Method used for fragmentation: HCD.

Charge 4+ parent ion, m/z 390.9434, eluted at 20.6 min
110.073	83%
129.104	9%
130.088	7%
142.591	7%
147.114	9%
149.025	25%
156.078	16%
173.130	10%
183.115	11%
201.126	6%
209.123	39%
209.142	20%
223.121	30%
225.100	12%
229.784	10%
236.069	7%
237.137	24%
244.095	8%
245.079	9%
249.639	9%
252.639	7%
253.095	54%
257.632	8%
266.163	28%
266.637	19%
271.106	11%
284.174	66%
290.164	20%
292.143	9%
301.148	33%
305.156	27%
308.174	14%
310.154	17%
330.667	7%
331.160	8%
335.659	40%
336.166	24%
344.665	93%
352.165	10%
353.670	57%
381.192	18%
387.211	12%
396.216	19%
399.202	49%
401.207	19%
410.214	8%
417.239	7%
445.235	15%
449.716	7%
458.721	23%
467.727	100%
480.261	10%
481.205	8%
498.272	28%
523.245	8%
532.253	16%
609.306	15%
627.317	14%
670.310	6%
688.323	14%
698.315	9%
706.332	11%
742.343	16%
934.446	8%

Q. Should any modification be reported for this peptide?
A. No modifications to list.

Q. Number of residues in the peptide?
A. 14 residues.

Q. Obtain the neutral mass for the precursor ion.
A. 1559.744 Da, found by subtracting 1.00728 from the m/z and multiplying the difference by 4.

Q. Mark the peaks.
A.
147.114 y1+ +K
284.174 y2+ +H
142.591 y2++
399.202 y3+ +D
498.272 y4+ +V
249.639 y4++
627.317 y5+ +E
742.343 y6+ +D
237.137 b2+ +HV
308.174 b3+ +A
445.235 b4+ +H
223.121 b4++
266.637 b5++ +S
310.154 b6++ +S
706.332 b7+ +S
353.670 b7++
410.214 b8++ +L
934.446 b9+ +D
467.727 b9++
532.253 b10++ +E
129.104 y1-H2O+
130.088 y1-NH3+
266.163 y2-H2O+
381.192 y3-H2O+
480.261 y4-H2O+
609.306 y5-H2O+
305.156 y5-H2O++
290.164 b3-H2O+
257.632 b5-H2O++
301.148 b6-H2O++
688.323 b7-H2O+
344.665 b7-H2O++
401.207 b8-H2O++
458.721 b9-H2O++
523.245 b10-H2O++
209.142 a2+
417.239 a4+
173.130 SL-CO internal
183.115 SL-H2O internal
201.126 SL internal
225.100 HS internal
245.079 DE internal
253.095 DH internal
352.165 VDH internal
481.205 EVDH internal
110.073 imm(H)

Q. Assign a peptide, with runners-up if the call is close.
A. HVAHSSSLDEVDHK
Confidence: very strong
Alternatives: -

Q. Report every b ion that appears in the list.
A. b2, b3, b4, b5, b6, b7, b8, b9 and b10.